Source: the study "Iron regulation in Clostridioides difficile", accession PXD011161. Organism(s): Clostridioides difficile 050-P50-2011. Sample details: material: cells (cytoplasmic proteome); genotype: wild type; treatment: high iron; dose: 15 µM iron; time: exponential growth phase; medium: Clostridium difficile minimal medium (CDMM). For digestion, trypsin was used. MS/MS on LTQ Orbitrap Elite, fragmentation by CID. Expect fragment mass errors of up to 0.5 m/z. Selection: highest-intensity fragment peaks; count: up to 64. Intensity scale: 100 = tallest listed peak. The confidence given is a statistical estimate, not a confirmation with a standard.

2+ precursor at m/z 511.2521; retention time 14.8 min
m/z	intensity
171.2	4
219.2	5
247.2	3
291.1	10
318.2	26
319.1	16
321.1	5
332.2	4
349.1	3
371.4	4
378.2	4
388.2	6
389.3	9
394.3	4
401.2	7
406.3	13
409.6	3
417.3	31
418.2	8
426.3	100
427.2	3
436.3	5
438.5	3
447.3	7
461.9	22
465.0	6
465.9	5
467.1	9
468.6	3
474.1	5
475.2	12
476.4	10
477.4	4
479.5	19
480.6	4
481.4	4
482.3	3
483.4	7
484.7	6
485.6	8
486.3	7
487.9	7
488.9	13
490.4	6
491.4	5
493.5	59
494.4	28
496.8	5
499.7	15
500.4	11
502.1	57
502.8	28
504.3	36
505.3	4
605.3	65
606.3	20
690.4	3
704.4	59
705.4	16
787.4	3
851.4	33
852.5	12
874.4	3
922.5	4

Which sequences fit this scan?
VAM[Oxidation]VTGDNAK (0.99)

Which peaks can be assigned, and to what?
y(3) at 332.2, y(4) at 447.3, y(5) at 504.3, y(6) at 605.3, y(7) at 704.4, y(8) at 851.4, y(8) 2+ at 426.3, y(9) at 922.5, y(9) 2+ at 461.9, b(2) at 171.2, b(3) at 318.2, b(4) at 417.3, b(7) at 690.4, b(8)-NH3 at 787.4, a(4) at 389.3, p-H2O 2+ at 502.1, b(4) isotope at 418.2, y(5) isotope at 505.3, y(6) isotope at 606.3, y(7) isotope at 705.4, y(8) isotope at 852.5

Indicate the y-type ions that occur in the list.
y3, y4, y5, y6, y7, y8 and y9.